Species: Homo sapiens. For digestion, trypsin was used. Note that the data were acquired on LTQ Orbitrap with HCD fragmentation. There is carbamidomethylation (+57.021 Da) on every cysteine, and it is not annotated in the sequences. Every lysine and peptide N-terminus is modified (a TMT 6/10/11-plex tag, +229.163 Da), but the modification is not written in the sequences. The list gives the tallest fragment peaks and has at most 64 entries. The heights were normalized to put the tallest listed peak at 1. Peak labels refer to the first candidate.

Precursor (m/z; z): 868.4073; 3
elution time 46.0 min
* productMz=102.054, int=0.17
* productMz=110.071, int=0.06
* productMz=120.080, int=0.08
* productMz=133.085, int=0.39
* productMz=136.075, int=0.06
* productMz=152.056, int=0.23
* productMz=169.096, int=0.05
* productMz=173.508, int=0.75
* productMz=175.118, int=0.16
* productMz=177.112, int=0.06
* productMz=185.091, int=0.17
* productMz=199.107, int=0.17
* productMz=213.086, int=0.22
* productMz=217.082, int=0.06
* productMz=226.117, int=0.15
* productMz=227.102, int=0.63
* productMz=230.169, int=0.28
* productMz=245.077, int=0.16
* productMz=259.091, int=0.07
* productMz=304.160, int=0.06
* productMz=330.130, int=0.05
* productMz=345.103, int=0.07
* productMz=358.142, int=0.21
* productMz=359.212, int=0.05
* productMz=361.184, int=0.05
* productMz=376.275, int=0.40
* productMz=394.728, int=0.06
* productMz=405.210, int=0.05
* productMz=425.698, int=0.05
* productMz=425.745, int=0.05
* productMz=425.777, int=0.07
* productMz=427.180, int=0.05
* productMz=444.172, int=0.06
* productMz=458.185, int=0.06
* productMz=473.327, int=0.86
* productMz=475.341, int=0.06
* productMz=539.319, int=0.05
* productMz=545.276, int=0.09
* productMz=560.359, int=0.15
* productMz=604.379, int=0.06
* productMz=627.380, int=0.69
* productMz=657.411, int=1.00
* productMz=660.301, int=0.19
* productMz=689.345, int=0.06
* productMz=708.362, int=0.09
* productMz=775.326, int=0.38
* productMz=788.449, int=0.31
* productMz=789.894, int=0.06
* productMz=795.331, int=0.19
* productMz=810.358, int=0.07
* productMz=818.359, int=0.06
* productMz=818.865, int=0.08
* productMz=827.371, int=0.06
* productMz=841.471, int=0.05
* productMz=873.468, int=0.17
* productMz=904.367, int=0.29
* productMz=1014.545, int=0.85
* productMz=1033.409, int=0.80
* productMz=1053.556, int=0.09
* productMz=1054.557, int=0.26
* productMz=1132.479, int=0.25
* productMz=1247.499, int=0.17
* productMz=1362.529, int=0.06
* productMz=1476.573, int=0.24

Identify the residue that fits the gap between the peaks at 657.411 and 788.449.
A gap of 131.038 fits methionine (M), residue mass 131.040.

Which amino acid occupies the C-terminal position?
It is lysine (K).

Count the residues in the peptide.
Number of residues: 19.

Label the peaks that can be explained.
376.275 y1; 473.327 y2; 560.359 y3; 657.411 y4; 788.449 y5; 394.728 y5^2; 1014.545 y7; 359.212 b1; 545.276 b3; 660.301 b4; 775.326 b5; 904.367 b6; 1033.409 b7; 1132.479 b8; 1247.499 b9; 1362.529 b10; 1476.573 b11; 185.091 int(PS); 199.107 int(PE-CO); 217.082 int(DE-CO); 227.102 int(PE); 245.077 int(DE); 259.091 int(EE); 330.130 int(VDD); 345.103 int(DDN); 358.142 int(PEM); 444.172 int(VDDN); 458.185 int(DDNI); 102.054 imm E; 230.169 whole tag

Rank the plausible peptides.
EADDDEEVDDNIPEMPSPK (confidence 99%)

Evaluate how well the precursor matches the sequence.
Calculated m/z 868.4072 implies an error of +0.1 ppm.